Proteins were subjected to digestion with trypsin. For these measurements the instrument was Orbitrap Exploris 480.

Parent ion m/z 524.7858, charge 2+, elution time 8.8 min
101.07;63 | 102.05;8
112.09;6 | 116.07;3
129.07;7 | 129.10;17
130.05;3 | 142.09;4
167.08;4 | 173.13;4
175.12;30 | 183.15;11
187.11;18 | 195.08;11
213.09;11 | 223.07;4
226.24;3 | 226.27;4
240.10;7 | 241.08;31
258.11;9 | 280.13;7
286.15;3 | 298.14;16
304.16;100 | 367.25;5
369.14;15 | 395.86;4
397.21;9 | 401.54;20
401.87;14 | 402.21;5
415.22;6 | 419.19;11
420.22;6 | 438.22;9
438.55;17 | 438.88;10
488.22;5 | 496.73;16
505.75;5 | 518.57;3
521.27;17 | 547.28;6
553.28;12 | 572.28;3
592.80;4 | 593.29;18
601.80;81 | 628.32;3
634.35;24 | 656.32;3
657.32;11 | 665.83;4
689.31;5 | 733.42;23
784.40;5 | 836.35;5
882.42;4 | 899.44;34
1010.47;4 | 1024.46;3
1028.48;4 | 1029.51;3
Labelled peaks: a1 102.05, imm(R-NH3) 112.09, y1 175.12, b2-H2O 298.14, b3-H2O 397.21, b7++ 402.21, b3 415.22, y4 420.22, y5 521.27, y6 634.35, y7 733.42
Top hit: EK(cm)VLTSSAR (75%)
Neutral mass: 1047.557 Da